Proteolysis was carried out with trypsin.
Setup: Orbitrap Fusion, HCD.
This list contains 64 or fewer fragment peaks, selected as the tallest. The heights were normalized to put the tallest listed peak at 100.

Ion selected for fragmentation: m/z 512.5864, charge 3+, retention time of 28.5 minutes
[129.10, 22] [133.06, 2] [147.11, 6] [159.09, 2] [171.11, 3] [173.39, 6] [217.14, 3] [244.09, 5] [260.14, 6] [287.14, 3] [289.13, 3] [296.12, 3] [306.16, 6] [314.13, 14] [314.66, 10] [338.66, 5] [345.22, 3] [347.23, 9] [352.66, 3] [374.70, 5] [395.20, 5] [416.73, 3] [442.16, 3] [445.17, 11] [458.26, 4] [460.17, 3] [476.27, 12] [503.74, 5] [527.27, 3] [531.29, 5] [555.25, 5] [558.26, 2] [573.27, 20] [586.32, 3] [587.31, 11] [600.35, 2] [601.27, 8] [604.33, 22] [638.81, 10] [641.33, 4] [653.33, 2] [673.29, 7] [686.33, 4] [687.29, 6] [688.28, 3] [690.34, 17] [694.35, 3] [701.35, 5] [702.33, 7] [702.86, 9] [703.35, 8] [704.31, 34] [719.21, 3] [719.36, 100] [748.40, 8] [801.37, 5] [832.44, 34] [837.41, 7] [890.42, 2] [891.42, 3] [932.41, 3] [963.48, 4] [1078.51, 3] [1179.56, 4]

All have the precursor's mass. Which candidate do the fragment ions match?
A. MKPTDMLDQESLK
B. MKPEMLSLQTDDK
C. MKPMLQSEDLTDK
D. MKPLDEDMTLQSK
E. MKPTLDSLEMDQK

The answer is A. Matched b and y ions: 18 for A, 6 for B, 6 for C, 5 for D and 6 for E.

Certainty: near certain
Assigned peaks:
  129.10 y(1)-H2O
  147.11 y(1)
  244.09 internal DQ
  260.14 b(2)
  287.14 b(5)²⁺
  296.12 internal PTD-H2O
  314.13 internal PTD
  347.23 y(3)
  352.66 b(6)²⁺
  416.73 y(7)²⁺
  445.17 internal PTDM
  458.26 y(4)-H2O
  460.17 internal DQES
  476.27 y(4)
  558.26 internal PTDML
  573.27 b(5)
  586.32 y(5)-H2O
  587.31 y(5)-NH3
  604.33 y(5)
  638.81 y(11)²⁺
  673.29 internal PTDMLD
  687.29 b(6)-NH3
  694.35 y(12)-NH3²⁺
  701.35 y(6)-H2O
  702.33 y(6)-NH3
  702.86 y(12)²⁺
  704.31 b(6)
  719.36 y(6)
  832.44 y(7)
  932.41 b(8)
  963.48 y(8)
  1078.51 y(9)
  1179.56 y(10)